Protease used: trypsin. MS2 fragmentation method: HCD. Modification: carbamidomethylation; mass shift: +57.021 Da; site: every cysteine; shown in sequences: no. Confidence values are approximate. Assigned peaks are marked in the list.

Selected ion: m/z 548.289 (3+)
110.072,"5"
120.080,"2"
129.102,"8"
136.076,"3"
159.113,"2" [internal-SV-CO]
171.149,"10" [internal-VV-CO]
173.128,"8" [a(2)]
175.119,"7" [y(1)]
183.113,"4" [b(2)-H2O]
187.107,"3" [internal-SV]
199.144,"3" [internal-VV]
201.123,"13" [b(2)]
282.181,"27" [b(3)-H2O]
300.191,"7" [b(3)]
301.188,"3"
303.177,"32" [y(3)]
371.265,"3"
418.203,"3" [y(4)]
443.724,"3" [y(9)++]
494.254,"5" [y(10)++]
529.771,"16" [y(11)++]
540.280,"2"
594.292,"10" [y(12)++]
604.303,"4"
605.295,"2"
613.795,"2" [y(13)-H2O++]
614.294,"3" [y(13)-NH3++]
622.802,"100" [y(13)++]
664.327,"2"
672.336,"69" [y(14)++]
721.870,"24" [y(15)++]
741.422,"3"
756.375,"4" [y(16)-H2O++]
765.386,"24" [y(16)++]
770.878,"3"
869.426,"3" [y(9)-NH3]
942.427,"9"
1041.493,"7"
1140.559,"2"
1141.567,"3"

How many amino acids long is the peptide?
17 residues long.

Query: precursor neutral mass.
The expression (m/z − 1.00728) × 3 evaluates to 1641.845 Da.

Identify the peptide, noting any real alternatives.
LSVVGEATGGPTRN(deam)GAR
Assignment confidence: 0.99

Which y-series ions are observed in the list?
y1, y3, y4, y9, y10, y11, y12, y13, y14, y15 and y16.

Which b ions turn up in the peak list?
b2 and b3.

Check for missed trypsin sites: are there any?
After R13; 1 in total.

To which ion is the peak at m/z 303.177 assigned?
m/z 303.177, ion y(3), the last 3 residues (GAR), charge 1+.